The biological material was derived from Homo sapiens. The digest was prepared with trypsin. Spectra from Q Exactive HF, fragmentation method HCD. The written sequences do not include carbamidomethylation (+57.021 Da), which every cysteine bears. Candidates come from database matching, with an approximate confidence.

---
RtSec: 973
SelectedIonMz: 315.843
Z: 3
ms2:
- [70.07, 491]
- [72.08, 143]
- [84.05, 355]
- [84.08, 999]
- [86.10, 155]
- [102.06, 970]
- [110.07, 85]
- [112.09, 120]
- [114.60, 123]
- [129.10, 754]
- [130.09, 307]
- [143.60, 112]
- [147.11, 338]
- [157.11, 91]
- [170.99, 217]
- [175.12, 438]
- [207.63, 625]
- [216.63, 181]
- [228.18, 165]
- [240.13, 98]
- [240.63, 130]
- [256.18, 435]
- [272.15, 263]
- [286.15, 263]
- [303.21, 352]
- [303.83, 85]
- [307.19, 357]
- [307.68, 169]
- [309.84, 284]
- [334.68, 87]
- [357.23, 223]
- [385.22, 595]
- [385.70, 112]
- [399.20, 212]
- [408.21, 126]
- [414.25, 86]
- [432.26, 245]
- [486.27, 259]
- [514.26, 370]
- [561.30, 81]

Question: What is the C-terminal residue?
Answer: Arginine, i.e. R.

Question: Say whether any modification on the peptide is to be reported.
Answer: Modifications to report: none.

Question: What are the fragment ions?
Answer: {"72.08": "V immonium", "84.05": "E-H2O immonium", "84.08": "K-NH3 immonium", "102.06": "E immonium", "112.09": "R-NH3 immonium", "143.60": "y2-NH3++", "157.11": "y1-H2O+", "175.12": "y1+", "207.63": "y3-H2O++", "216.63": "y3++", "228.18": "a2+", "256.18": "b2+", "272.15": "y4-H2O++", "303.21": "y2+", "309.84": "precursor-H2O+++", "357.23": "a3+", "385.22": "b3+", "414.25": "y3-H2O+", "432.26": "y3+", "486.27": "a4+", "514.26": "b4+", "561.30": "y4+"}

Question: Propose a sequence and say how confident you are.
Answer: RVEEEKR
Chance of being right: 99%

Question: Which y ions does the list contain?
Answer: y1, y2, y3 and y4.

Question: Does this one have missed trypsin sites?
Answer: 2, located after R1 and K6.

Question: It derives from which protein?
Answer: Serine/arginine-rich splicing factor 4 (SRSF4, Q08170), residues 308 to 314; it is shared, with other genes numbering 1.

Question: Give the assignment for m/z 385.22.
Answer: The ion observed at m/z 385.22 is b3+. It represents the first 3 residues (RVE), charge 1+.